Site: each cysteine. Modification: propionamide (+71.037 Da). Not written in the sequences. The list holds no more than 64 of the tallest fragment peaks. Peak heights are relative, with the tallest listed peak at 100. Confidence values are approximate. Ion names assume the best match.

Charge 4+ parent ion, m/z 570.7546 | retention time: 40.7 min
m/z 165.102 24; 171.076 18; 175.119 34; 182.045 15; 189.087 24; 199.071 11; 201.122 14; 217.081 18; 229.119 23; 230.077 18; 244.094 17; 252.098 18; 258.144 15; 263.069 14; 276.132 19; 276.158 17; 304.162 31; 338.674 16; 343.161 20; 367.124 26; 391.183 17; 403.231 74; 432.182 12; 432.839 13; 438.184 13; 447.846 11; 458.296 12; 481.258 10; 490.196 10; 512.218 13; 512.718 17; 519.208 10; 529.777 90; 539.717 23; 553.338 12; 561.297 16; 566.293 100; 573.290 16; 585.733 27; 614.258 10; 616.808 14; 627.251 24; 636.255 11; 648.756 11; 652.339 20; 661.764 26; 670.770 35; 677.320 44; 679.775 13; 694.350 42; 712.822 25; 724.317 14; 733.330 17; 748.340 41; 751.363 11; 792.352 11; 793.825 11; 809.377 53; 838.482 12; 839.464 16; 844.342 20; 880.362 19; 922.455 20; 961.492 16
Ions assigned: {"int. TS-H2O": 171.08, "y1": 175.12, "int. TS": 189.09, "int. SL": 201.12, "int. LD": 229.12, "int. DQ": 244.09, "int. DM[Oxidation]": 263.07, "b2": 276.13, "y2": 304.16, "y5-H2O 2+": 338.67, "y3": 403.23, "b4-H2O": 432.18, "b9 2+": 512.22, "y4": 566.29, "b10 2+": 585.73, "b11-H2O 2+": 627.25, "b11 2+": 636.26, "b12-H2O 2+": 670.77, "y5-NH3": 677.32, "b12 2+": 679.78, "y5": 694.35, "b6": 724.32, "y6-NH3": 792.35, "b14 2+": 793.83, "y6": 809.38, "y7": 922.46}
Putative peptide: FQSSHHPSDM[Oxidation]TSLDQYVER [99%]
Calculated mass: 2278.9913 Da | Precursor mass error: -0.9 ppm | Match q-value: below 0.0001 | Protein's organism: Bos taurus | Order not shown by the fragments: F1-Q2, S3-H6, P7-D9

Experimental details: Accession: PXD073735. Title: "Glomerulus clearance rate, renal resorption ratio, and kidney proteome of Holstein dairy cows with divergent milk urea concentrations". The sample material stems from Bos taurus. Enzyme: trypsin. Spectra were acquired on Q Exactive HF.